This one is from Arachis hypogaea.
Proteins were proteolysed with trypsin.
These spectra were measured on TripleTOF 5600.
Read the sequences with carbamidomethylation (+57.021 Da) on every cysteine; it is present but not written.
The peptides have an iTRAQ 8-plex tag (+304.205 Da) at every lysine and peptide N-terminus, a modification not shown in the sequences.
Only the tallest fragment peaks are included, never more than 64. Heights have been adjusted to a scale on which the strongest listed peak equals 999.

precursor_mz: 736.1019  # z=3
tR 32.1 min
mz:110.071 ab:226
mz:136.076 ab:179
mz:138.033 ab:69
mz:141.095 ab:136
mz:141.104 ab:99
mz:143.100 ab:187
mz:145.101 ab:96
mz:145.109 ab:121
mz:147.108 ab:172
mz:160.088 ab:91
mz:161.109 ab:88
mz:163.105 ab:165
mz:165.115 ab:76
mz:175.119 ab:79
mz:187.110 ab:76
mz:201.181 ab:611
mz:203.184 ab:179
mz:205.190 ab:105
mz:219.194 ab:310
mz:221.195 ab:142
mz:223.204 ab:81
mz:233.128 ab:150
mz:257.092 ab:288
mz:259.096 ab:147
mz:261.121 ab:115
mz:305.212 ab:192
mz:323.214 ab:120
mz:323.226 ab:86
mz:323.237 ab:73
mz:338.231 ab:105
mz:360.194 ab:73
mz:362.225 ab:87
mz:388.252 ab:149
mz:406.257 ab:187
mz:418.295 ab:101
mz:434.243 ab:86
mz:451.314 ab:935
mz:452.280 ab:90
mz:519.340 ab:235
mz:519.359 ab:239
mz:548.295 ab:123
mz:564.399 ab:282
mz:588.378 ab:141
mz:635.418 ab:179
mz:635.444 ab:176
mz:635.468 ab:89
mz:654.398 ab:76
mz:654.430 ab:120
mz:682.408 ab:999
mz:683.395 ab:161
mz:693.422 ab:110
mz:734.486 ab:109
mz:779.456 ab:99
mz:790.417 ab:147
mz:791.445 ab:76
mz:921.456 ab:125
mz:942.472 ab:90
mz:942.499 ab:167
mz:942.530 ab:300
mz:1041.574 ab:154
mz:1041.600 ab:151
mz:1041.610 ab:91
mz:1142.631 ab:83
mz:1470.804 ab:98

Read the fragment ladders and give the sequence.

With m/z 736.1019 and charge 3+, the precursor has a neutral mass of 2205.284 Da.

We read the y series from the C-terminus, starting from water plus a proton (19.018):
y1 451.314: +432.296 = K(+304.21)
y2 564.399: +113.085 = L/I
y3 635.444: +71.045 = A
Mass difference, last y ion to MH+: 1570.85 = an unresolved gap

Series: b; read from: N-terminus; start: a proton (1.007):
b1 406.257: +405.250 = T with the terminal +304.21
b2 519.340: +113.083 = L/I
b3 682.408: +163.068 = Y
b4 779.456: +97.048 = P
b5 942.530: +163.074 = Y
b6 1041.600: +99.070 = V
b7 1142.631: +101.031 = T

b 1142.631 plus y 635.444 differs from the neutral mass plus two protons by 429.22 = an unresolved gap

What the steps support is TLYPYVT<429.22>ALK; they leave the rest open. I and L are not distinguished.

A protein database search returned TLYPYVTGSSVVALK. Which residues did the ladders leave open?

Gap 429.22 -> GSSVV (429.222)
Peptide mass: 2205.287 Da (calculated).

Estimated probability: 0.99
Ion assignments:
Y immonium: 136.08
whole tag: 305.21
b1: 406.26
y1: 451.31
b2: 519.34
y2: 564.40
y3: 635.44
a3: 654.40
b3: 682.41
b4: 779.46
b5: 942.53
b6: 1041.60
b7: 1142.63